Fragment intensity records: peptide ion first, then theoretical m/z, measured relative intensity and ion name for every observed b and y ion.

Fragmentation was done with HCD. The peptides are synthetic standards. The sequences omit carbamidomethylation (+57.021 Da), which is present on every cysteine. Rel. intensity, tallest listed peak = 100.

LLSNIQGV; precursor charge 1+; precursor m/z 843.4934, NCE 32
<pre>
118.086 5.0 [y1],
227.175 41.0 [b2],
303.166 22.0 [y3],
314.207 10.0 [b3],
416.250 7.0 [y4],
428.250 100.0 [b4],
541.334 59.0 [b5],
617.325 2.0 [y6],
669.393 5.0 [b6],
726.414 3.0 [b7]
</pre>

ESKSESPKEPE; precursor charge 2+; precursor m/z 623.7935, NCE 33
<pre>
148.060 7.0 [y1],
245.113 100.0 [y2],
345.177 1.0 [b3],
374.156 2.0 [y3],
432.209 5.0 [b4],
437.219 1.0 [b8^2],
501.741 7.0 [b9^2],
502.251 3.0 [y4],
515.756 2.0 [y9^2],
559.272 3.0 [y10^2],
561.251 4.0 [b5],
599.304 8.0 [y5],
648.284 8.0 [b6],
686.336 3.0 [y6],
745.336 2.0 [b7],
873.431 6.0 [b8],
902.410 7.0 [y8],
1002.474 22.0 [b9]
</pre>

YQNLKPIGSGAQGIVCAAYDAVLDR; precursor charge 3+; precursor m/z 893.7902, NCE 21
<pre>
175.119 10.0 [y1],
290.146 21.0 [y2],
292.129 18.0 [b2],
403.230 39.0 [y3],
406.172 8.0 [b3],
502.298 19.0 [y4],
519.256 19.0 [b4],
529.785 1.0 [b10^2],
565.304 6.0 [b11^2],
573.336 19.0 [y5],
577.269 36.0 [y10^2],
626.803 32.0 [y11^2],
629.333 26.0 [b12^2],
647.351 20.0 [b5],
657.844 74.0 [b13^2],
683.345 4.0 [y12^2],
688.362 42.0 [y6],
711.856 9.0 [y13^2],
714.386 85.0 [b14^2],
763.920 68.0 [b15^2],
775.885 16.0 [y14^2],
811.404 3.0 [y15^2],
839.914 2.0 [y16^2],
843.935 24.0 [b16^2],
851.426 79.0 [y7],
857.488 14.0 [b7],
879.454 32.0 [b17^2],
883.431 2.0 [y17^2],
911.941 8.0 [y18^2],
914.509 4.0 [b8],
914.972 32.0 [b18^2],
922.463 69.0 [y8],
993.500 54.0 [y9],
996.504 9.0 [b19^2],
1001.541 5.0 [b9],
1017.010 14.0 [y20^2],
1054.017 10.0 [b20^2],
1058.563 3.0 [b10],
1081.057 6.0 [y21^2],
1089.536 9.0 [b21^2],
1129.600 11.0 [b11],
1137.599 2.0 [y22^2],
1139.070 10.0 [b22^2],
1153.531 100.0 [y10],
1194.621 9.0 [y23^2],
1195.612 12.0 [b23^2],
1252.599 80.0 [y11],
1253.126 3.0 [b24^2],
1257.659 10.0 [b12],
1258.650 7.0 [y24^2],
1314.680 7.0 [b13],
1365.683 6.0 [y12],
1422.705 13.0 [y13],
1427.764 14.0 [b14],
1526.833 9.0 [b15],
1550.763 3.0 [y14],
1686.863 1.0 [b16]
</pre>

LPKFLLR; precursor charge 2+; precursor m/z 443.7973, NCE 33
<pre>
175.119 28.0 [y1],
211.144 5.0 [b2],
288.203 5.0 [y2],
338.729 14.0 [y5^2],
339.239 6.0 [b3],
387.255 79.0 [y6^2],
401.287 16.0 [y3],
486.307 3.0 [b4],
548.355 100.0 [y4],
599.392 1.0 [b5],
676.450 69.0 [y5],
773.503 42.0 [y6]
</pre>

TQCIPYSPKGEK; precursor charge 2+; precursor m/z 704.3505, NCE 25
<pre>
147.113 2.0 [y1],
230.114 24.0 [b2],
333.177 2.0 [y3],
390.144 31.0 [b3],
453.240 1.0 [y8^2],
503.228 18.0 [b4],
558.325 6.0 [y5],
589.797 6.0 [y10^2],
645.357 3.0 [y6],
653.827 2.0 [y11^2],
808.420 2.0 [y7],
850.376 2.0 [b7],
905.473 100.0 [y8],
1018.557 12.0 [y9],
1178.587 23.0 [y10],
1261.588 1.0 [b11]
</pre>

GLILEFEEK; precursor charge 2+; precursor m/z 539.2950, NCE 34
<pre>
147.113 7.0 [y1],
171.113 28.0 [b2],
276.155 23.0 [y2],
284.197 25.0 [b3],
397.281 1.0 [b4],
397.700 1.0 [y6^2],
405.198 10.0 [y3],
454.242 1.0 [y7^2],
552.266 39.0 [y4],
681.309 60.0 [y5],
794.393 100.0 [y6],
907.477 34.0 [y7]
</pre>

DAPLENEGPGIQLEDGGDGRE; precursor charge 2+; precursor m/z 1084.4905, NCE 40
<pre>
148.060 2.0 [y1],
187.071 6.0 [b2],
284.124 22.0 [b3],
304.162 3.0 [y2],
361.183 79.0 [y3],
397.208 4.0 [b4],
476.210 3.0 [y4],
526.251 2.0 [b5],
533.231 4.0 [y5],
590.253 100.0 [y6],
640.294 4.0 [b6],
671.815 2.0 [y13^2],
705.280 22.0 [y7],
769.336 1.0 [b7],
834.322 13.0 [y8],
947.406 16.0 [y9],
1075.465 14.0 [y10],
1188.549 4.0 [y11],
1245.571 4.0 [y12],
1342.623 11.0 [y13],
1399.645 11.0 [y14]
</pre>

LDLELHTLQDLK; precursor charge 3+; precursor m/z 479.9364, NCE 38
<pre>
147.113 100.0 [y1],
229.118 70.9 [b2],
260.197 96.2 [y2],
342.202 5.1 [b3],
375.224 15.2 [y3],
427.740 19.0 [y7^2],
484.282 5.1 [y8^2],
503.282 7.6 [y4],
605.346 6.3 [y10^2],
616.366 22.8 [y5],
662.859 3.8 [y11^2],
717.414 43.0 [y6],
854.473 35.4 [y7],
967.557 10.1 [y8],
1096.600 3.8 [y9]
</pre>

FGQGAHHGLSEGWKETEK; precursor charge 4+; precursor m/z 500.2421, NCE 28
<pre>
147.113 8.0 [y1],
205.097 13.0 [b2],
317.674 1.0 [y5^2],
333.156 3.0 [b3],
377.203 2.0 [y3],
410.714 2.0 [y6^2],
439.224 11.0 [y7^2],
467.565 9.0 [y12^3],
496.738 3.0 [b10^2],
503.746 2.0 [y8^2],
506.246 5.0 [y4],
513.251 6.0 [y13^3],
536.930 3.0 [y14^3],
547.262 4.0 [y9^2],
555.938 33.0 [y15^3],
561.260 2.0 [b11^2],
589.771 1.0 [b12^2],
598.273 2.0 [b6],
598.624 11.0 [y16^3],
617.631 90.0 [y17^3],
617.952 100.0 [b17^3],
632.314 12.0 [y11^2],
634.341 6.0 [y5],
682.810 2.0 [b13^2],
700.844 11.0 [y12^2],
769.373 4.0 [y13^2],
820.420 2.0 [y6],
833.403 11.0 [y15^2],
861.903 2.0 [b16^2],
877.441 5.0 [y7],
1006.484 2.0 [y8],
1093.516 3.0 [y9]
</pre>

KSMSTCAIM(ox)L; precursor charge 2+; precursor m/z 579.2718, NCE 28
<pre>
132.102 11.0 [y1],
216.134 2.0 [b2],
279.137 82.0 [y2],
347.175 3.0 [b3],
383.665 14.0 [b7^2],
392.221 8.0 [y3],
434.207 4.0 [b4],
440.207 8.0 [b8^2],
463.258 2.0 [y4],
513.724 5.0 [b9^2],
535.254 5.0 [b5],
623.289 1.0 [y5],
695.285 9.0 [b6],
766.322 60.0 [b7],
879.406 100.0 [b8],
1026.442 15.0 [b9]
</pre>

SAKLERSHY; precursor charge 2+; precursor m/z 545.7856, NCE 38
<pre>
159.076 11.0 [b2],
182.081 13.0 [y1],
287.171 5.0 [b3],
319.140 10.0 [y2],
400.255 13.0 [b4],
406.172 7.0 [y3],
455.249 17.0 [b8^2],
466.751 28.0 [y7^2],
502.270 11.0 [y8^2],
562.273 13.0 [y4],
685.399 3.0 [b6],
691.316 44.0 [y5],
772.431 4.0 [b7],
804.400 100.0 [y6],
909.490 6.0 [b8],
932.495 29.0 [y7]
</pre>